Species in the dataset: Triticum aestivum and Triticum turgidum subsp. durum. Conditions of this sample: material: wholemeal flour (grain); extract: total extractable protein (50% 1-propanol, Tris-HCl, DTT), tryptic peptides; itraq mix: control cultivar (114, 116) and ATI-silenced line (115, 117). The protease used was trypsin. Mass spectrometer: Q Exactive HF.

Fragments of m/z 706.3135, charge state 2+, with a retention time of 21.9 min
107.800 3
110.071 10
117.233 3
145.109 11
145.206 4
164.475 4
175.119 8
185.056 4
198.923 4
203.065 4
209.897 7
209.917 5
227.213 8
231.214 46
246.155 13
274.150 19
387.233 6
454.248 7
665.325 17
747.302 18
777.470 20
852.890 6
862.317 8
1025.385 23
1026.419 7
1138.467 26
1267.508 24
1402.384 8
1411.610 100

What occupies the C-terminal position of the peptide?
R, arginine.

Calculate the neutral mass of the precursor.
First m/z − 1.00728, then × 2: 1410.612 Da.

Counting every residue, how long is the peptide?
It has 10 residues.

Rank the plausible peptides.
(+144.10)-ELYDASQHC(+45.99)R
ID confidence: 99%

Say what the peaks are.
110.071	H immonium
145.109	intact tag
175.119	y(1)
246.155	a(1)
274.150	b(1)
387.233	b(2)
665.325	b(4)
747.302	y(6)
862.317	y(7)
1025.385	y(8)
1138.467	y(9)
1411.610	parent

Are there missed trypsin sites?
None present.

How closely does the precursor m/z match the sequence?
Theory gives m/z 706.3144; the error is then -1.2 ppm.

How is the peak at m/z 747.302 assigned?
m/z 747.302 is labelled y(6), which refers to the last 6 residues (ASQHCR), charge 1+.

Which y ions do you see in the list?
y1, y6, y7, y8 and y9.